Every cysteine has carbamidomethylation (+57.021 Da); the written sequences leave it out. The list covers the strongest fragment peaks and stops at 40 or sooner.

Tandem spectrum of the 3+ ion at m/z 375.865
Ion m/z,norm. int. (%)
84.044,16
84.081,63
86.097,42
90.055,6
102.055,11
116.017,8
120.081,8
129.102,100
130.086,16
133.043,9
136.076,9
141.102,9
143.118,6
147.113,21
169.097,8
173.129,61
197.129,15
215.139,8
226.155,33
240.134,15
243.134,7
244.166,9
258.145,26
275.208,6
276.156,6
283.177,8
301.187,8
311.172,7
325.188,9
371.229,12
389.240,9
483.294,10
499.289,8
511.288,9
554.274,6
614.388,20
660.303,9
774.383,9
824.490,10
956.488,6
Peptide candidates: none found
Neutral mass: 1124.573 Da

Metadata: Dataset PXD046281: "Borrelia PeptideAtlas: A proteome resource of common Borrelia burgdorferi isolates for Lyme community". Organism(s): Borreliella burgdorferi. Conditions of this sample: run type: fraction series; strain: B31-5A4; extract: total proteome, high pH reversed-phase fractionation; fraction: fraction 7.